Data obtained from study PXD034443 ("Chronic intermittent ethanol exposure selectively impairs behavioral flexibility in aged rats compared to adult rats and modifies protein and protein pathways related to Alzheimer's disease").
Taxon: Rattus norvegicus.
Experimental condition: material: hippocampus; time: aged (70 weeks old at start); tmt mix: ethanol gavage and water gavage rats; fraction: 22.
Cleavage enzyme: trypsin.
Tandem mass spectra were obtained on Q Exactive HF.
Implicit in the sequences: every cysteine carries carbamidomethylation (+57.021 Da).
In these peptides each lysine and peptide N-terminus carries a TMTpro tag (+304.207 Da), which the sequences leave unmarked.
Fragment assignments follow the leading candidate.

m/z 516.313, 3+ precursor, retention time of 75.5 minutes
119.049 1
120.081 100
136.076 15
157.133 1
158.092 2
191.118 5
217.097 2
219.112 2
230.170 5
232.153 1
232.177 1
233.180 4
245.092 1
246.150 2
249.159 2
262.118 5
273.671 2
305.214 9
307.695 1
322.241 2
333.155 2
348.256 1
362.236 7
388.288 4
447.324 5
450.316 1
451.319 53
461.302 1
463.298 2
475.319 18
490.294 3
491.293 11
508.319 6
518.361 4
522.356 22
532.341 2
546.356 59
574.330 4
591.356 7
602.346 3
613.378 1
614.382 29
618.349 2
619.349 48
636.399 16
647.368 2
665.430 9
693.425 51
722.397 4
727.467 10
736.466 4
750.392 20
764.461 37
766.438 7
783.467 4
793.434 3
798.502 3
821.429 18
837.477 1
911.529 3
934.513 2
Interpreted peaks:
451.319 y1
522.356 y2
636.399 y3
783.467 y4
362.236 b1
475.319 b2
546.356 b3
693.425 b4
764.461 b5
911.529 b6
766.438 y4-NH3
837.477 y5-NH3
447.324 a2
518.361 a3
665.430 a4
736.466 a5
191.118 int(AF-CO)
219.112 int(AF)
262.118 int(FN)
333.155 int(AFN)
120.081 immonium F
305.214 whole tag
Ranked matches:
  GIAFAFNAK (near certain)
Molecular formula: C61[13C]14H117N13[15N]4O17 | Calculated mass: 1545.9164 Da | Intensity explained: 64% | Bond coverage: 8 of 8 | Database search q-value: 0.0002 | Measured neutral mass: 1545.917 Da